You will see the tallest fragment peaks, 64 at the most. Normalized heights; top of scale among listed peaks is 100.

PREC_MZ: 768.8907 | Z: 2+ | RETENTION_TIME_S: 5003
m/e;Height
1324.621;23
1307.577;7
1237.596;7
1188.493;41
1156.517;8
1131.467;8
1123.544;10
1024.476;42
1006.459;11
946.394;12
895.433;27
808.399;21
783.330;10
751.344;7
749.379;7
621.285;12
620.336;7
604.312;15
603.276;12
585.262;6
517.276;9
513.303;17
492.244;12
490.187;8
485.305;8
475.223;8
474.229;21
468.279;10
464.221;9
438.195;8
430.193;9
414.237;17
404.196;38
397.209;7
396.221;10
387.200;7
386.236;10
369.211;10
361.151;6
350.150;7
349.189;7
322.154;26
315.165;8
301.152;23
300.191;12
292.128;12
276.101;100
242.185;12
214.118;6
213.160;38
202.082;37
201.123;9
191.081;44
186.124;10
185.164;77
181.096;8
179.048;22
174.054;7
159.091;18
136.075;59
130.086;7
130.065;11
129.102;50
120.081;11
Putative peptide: VLSNVESGFSLKPC(cam) (confidence 99%)
Calculated mass: 1535.7654 Da | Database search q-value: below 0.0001 | Source protein: Plasma kallikrein (KLKB1, P03952) | Peptide ends: one end was not made by the enzyme | Order taken from the database: V1-L2, G8-F9
What each peak is:
immonium F	120.081
y1	179.048
a2	185.164
int(NV-CO)	186.124
int(LS)	201.123
int(SN)	202.082
b2	213.160
int(NV)	214.118
int(LK)	242.185
y2	276.101
int(SGF)	292.128
b3	300.191
int(SNV)	301.152
int(LSN)	315.165
a4	386.236
b4-H2O	396.221
b4-NH3	397.209
y3	404.196
b4	414.237
int(SNVE)	430.193
a5	485.305
b5	513.303
y4	517.276
y5	604.312
y7	808.399
y8	895.433
y9-H2O	1006.459
y9	1024.476
y10	1123.544
y11	1237.596
y12	1324.621

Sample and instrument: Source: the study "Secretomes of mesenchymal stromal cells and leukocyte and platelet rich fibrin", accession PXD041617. Sample from Homo sapiens. Conditions of this sample: material: L-PRF conditioned medium; extract: conditioned medium, 3 kDa ultrafiltration. The sample was digested using trypsin. For these measurements the instrument was LTQ Orbitrap Elite and fragmentation was done by HCD.